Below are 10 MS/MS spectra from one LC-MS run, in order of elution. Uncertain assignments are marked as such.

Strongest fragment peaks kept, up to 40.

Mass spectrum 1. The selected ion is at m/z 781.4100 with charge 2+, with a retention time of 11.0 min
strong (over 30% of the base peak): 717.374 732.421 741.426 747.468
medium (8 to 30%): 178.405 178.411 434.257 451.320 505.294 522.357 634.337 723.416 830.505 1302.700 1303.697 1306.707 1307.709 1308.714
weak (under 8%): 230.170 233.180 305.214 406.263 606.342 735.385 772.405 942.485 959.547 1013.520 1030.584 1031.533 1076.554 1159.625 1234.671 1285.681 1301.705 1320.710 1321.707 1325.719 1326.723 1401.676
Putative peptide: [+304.2071]-EAET[+79.9663]PQAK[+304.2071]
Est. probability: 99%
Assigned peaks: 305.214 intact tag | 406.263 a(1) | 434.257 b(1) | 451.320 y(1) | 505.294 b(2) | 522.357 y(2) | 606.342 a(3) | 634.337 b(3) | 717.374 b(4)-H3PO4 | 732.421 p-H3PO4^2 | 747.468 y(4) | 772.405 p-H2O^2 | 830.505 y(5)-H3PO4 | 942.485 b(6)-H3PO4 | 959.547 y(6)-H3PO4 | 1013.520 b(7)-H3PO4 | 1030.584 y(7)-H3PO4

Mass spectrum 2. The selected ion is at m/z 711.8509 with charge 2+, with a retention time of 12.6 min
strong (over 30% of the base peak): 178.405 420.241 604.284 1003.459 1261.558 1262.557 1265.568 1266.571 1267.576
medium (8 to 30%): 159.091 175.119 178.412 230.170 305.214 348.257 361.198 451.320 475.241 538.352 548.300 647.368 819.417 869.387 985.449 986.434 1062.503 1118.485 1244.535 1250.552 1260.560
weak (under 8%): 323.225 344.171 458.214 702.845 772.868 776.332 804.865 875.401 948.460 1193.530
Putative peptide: [+304.2071]-N[+0.9840]QVGDENWR
Est. probability: 99%
Assigned peaks: 159.091 immonium W | 175.119 y(1) | 305.214 intact tag | 344.171 y(2)-NH3 | 361.198 y(2) | 420.241 b(1) | 458.214 y(3)-NH3 | 475.241 y(3) | 548.300 b(2) | 604.284 y(4) | 647.368 b(3) | 702.845 p-H2O^2 | 776.332 y(6) | 819.417 b(5) | 875.401 y(7) | 948.460 b(6) | 985.449 y(8)-H2O | 986.434 y(8)-NH3 | 1003.459 y(8) | 1062.503 b(7)

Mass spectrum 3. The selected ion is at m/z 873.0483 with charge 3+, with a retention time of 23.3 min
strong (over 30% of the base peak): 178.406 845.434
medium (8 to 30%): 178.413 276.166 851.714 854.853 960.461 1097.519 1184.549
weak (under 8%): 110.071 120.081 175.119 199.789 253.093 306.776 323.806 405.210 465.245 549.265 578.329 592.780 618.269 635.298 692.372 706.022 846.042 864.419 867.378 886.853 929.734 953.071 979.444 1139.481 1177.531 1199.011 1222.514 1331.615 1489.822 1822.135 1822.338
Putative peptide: [+304.2071]-C[+57.0215]INGDDC[+57.0215]M[+15.9949]FSHDPLTEETR
Est. probability: 99%
Assigned peaks: 110.071 immonium H | 120.081 immonium F | 175.119 y(1) | 253.093 internal HD | 276.166 y(2) | 405.210 y(3) | 465.245 b(1) | 549.265 y(9)^2 | 578.329 b(2) | 592.780 y(10)^2 | 618.269 y(5)-NH3 | 635.298 y(5) | 692.372 b(3) | 845.434 y(7) | 851.714 p-CH4SO^3 | 864.419 b(5) | 867.378 p-NH3^3 | 886.853 b(12)^2 | 960.461 y(8) | 979.444 b(6) | 1097.519 y(9) | 1139.481 b(7) | 1184.549 y(10) | 1222.514 b(8)-CH4SO | 1331.615 y(11)

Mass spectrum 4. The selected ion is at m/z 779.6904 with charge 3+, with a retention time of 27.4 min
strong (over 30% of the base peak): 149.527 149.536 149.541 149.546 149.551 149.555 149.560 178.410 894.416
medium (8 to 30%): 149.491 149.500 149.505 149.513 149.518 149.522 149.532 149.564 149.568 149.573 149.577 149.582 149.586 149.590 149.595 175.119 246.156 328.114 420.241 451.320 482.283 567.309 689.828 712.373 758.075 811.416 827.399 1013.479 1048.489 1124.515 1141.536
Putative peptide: [+304.2071]-DFPDDPGM[+15.9949]QWDTEHVAR as its M+1 isotope
Est. probability: 95%
Assigned peaks: 175.119 y(1) | 246.156 y(2) | 328.114 internal PDD | 420.241 b(1) | 482.283 y(4) | 567.309 b(2) | 712.373 y(6) | 827.399 y(7) | 894.416 b(5) | 1013.479 y(8) | 1048.489 b(7) | 1124.515 y(9)-NH3 | 1141.536 y(9)

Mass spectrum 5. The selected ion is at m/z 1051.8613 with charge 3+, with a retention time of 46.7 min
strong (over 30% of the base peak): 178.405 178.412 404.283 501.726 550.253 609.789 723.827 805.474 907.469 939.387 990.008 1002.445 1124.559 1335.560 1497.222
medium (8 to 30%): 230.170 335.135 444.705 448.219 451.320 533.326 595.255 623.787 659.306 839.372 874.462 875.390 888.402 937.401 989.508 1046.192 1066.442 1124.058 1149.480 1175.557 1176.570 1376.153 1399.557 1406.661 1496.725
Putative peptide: [+304.2071]-VETGSEPGDTEPLELGGPGAEPEQK[+304.2071] and a sodium ion in place of a proton (+21.982 Da), position not fixed by the fragments
Est. probability: 40%
Assigned peaks: 404.283 b(1) | 451.320 y(1) | 533.326 b(2) | 805.474 y(4) | 874.462 y(14)^2 | 907.469 b(6) | 989.508 y(16)^2 | 990.008 y(16)^2 13C | 1046.192 p-NH3^3 | 1124.058 y(19)^2 | 1124.559 y(19)^2 13C | 1176.570 b(9) | 1406.661 b(11)

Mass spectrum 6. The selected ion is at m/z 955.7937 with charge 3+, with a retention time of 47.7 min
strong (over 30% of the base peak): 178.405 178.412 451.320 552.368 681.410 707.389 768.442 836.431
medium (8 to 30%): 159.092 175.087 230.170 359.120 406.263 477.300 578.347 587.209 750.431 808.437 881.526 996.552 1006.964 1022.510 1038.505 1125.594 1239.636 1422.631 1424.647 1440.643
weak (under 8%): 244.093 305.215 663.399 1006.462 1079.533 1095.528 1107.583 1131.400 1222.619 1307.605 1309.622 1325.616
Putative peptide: [+304.2071]-TATEEW[+15.9949]GTEDWNEDLSETK[+304.2071]
Est. probability: 70%
Assigned peaks: 159.092 immonium W | 244.093 internal NE | 305.215 intact tag | 359.120 internal NED | 406.263 b(1) | 451.320 y(1) | 477.300 b(2) | 552.368 y(2) | 578.347 b(3) | 663.399 y(3)-H2O | 681.410 y(3) | 707.389 b(4) | 750.431 y(4)-H2O | 768.442 y(4) | 808.437 a(5) | 836.431 b(5) | 881.526 y(5) | 996.552 y(6) | 1006.462 y(14)-H2O^2 | 1006.964 y(14)-NH3^2 | 1038.505 b(6) | 1095.528 b(7) | 1107.583 y(7)-H2O | 1125.594 y(7) | 1222.619 y(8)-NH3 | 1239.636 y(8) | 1307.605 b(9)-H2O | 1325.616 b(9) | 1422.631 b(10)-H2O | 1440.643 b(10)

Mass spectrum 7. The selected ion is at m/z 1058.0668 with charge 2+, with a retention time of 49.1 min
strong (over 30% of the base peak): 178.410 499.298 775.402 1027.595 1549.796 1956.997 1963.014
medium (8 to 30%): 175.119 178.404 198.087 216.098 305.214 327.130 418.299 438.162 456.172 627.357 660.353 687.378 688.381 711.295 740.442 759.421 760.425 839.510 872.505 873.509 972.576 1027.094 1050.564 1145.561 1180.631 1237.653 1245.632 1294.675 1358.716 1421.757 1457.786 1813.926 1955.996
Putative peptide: [+304.2071]-PEEVLVVENDQGEVVR
Est. probability: 85%
Assigned peaks: 175.119 y(1) | 305.214 intact tag | 660.353 b(3) | 687.378 y(6) | 759.421 b(4) | 872.505 b(5) | 873.509 b(5) 13C

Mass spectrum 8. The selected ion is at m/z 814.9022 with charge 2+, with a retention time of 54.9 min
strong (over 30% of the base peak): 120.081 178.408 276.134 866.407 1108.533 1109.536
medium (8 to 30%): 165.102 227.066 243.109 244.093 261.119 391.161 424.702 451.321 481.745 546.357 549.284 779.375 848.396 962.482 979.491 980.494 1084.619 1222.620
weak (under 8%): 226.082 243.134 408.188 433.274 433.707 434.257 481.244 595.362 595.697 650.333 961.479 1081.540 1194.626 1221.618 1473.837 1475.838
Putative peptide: [+304.2071]-EDTESLEIFQN
Est. probability: 99%
Assigned peaks: 120.081 immonium F | 243.109 y(2)-H2O | 244.093 y(2)-NH3 | 261.119 y(2) | 391.161 y(3)-NH3 | 408.188 y(3) | 434.257 b(1) | 549.284 b(2) | 650.333 b(3) | 779.375 b(4) | 848.396 b(5)-H2O | 866.407 b(5) | 961.479 b(6)-H2O | 979.491 b(6) | 980.494 b(6) 13C | 1108.533 b(7) | 1221.618 b(8)

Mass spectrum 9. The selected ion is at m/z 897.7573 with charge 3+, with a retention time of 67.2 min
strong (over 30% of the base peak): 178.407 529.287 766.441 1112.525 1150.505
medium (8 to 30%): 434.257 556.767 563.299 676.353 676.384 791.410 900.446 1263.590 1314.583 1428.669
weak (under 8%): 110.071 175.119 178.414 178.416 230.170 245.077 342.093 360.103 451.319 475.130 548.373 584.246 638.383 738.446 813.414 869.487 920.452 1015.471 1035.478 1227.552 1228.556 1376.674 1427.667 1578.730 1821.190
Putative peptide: [+304.2071]-EELDEDDIISDPDSHFPAWR as its M+1 isotope
Est. probability: 99%
Assigned peaks: 110.071 immonium H | 175.119 y(1) | 245.077 internal DE | 342.093 internal DED-H2O | 360.103 internal DED | 434.257 b(1) | 475.130 internal DEDD | 529.287 y(4) | 556.767 y(9)^2 | 563.299 b(2) | 584.246 internal PDSHF | 676.353 y(5) | 676.384 b(3) | 791.410 b(4) | 813.414 y(6) | 900.446 y(7) | 920.452 b(5) | 1015.471 y(8) | 1035.478 b(6) | 1112.525 y(9) | 1150.505 b(7) | 1227.552 y(10) | 1228.556 y(10) 13C | 1263.590 b(8) | 1314.583 y(11) | 1376.674 b(9) | 1427.667 y(12) | 1428.669 y(12) 13C | 1578.730 b(11)

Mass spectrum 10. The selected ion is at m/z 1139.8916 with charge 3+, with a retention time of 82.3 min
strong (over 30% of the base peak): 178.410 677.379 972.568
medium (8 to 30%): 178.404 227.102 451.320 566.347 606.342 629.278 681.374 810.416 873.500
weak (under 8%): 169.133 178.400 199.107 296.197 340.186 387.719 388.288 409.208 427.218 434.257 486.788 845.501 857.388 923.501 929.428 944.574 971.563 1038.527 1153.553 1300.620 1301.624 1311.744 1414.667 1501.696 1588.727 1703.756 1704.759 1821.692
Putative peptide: [+304.2071]-ETAAPVVPELSSDIDSSNFDDIEDDK[+304.2071] as its M+1 isotope
Est. probability: 90%
Assigned peaks: 199.107 internal PE-CO | 227.102 internal PE | 296.197 internal PVV | 340.186 internal PEL | 427.218 internal PELS | 434.257 b(1) | 451.320 y(1) | 566.347 y(2) | 606.342 b(3) | 629.278 internal PELSSD | 677.379 b(4) | 681.374 y(3) | 810.416 y(4) | 845.501 a(6) | 873.500 b(6) | 923.501 y(5) | 944.574 a(7) | 972.568 b(7) | 1038.527 y(6) | 1153.553 y(7) | 1300.620 y(8) | 1301.624 y(8) 13C | 1311.744 b(10) | 1414.667 y(9) | 1501.696 y(10) | 1588.727 y(11) | 1703.756 y(12) | 1704.759 y(12) 13C

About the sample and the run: The sample was sourced from Homo sapiens. The sample: strain: HCT116; material: cell lysate; extract: soluble fraction after 48-58 °C heat gradient; multiplexed treatments: water control, O-acetyl-ADP-ribose, ADP-ribose, nicotinamide, NAD, AMP (1 mM each). Digest: trypsin. Measured on Orbitrap Fusion Lumos (HCD).